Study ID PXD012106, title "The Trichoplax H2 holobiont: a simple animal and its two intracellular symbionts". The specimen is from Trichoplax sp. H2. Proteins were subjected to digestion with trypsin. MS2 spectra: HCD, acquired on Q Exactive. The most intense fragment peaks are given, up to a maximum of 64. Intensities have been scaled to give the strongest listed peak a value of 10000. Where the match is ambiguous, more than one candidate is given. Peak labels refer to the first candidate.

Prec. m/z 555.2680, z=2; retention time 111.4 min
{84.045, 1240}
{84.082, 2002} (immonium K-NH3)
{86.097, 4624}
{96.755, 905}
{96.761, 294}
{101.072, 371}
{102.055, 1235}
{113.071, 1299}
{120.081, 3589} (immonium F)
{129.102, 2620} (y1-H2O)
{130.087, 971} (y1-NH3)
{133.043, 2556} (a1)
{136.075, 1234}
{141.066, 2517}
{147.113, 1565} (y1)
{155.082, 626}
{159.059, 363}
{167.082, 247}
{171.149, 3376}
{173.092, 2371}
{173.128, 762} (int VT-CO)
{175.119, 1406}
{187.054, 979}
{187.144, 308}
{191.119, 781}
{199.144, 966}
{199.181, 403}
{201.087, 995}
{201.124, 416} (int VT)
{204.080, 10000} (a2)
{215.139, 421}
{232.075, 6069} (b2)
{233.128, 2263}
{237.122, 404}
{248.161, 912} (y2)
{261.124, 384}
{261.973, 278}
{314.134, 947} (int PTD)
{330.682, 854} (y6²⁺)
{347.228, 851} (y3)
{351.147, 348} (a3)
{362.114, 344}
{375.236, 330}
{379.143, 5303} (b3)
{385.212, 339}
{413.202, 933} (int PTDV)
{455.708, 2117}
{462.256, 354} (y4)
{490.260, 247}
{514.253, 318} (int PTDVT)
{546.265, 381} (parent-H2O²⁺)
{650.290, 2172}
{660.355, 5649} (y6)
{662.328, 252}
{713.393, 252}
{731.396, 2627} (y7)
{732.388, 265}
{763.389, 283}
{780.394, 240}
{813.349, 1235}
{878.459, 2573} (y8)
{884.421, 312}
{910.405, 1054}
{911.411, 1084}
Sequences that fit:
  C[+57.0215]AFAPTDVTK | 0.99
Modifications: carbamidomethylation on C1; Formula: C48H76N12O16S; Monoisotopic mass: 1108.5223 Da; Share of listed intensity explained: 56%; Backbone bonds with an ion: 7 of 9; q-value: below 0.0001; Measured neutral mass: 1108.521 Da